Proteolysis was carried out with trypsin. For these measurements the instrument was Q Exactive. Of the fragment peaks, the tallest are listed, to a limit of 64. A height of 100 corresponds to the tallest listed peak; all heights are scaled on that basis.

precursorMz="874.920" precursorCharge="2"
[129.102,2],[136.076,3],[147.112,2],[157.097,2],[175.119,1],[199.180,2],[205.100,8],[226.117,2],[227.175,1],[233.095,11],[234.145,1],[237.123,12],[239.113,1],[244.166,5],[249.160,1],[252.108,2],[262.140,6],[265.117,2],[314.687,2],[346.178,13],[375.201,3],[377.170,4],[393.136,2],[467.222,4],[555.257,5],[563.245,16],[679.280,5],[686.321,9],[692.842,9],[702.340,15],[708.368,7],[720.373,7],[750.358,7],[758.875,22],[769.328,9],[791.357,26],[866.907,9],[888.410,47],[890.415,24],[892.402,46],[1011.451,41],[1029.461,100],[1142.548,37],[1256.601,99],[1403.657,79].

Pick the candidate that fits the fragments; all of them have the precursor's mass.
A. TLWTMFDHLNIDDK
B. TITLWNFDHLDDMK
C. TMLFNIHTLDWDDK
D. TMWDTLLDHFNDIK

TMLFNIHTLDWDDK, listed as C.

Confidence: 0.99
Identified fragments: y1 (147.112), y2 (262.140), y3 (377.170), y4 (563.245), y6 (791.357), y7 (892.402), y8 (1029.461), y9 (1142.548), y10 (1256.601), y11 (1403.657), y11^2 (702.340), y12^2 (758.875), b2 (233.095), b3 (346.178), b6 (720.373), y1-H2O (129.102), y8-H2O (1011.451), y12-NH3^2 (750.358), a2 (205.100), int(HT) (239.113), int(LFN) (375.201), int(HTLD) (467.222)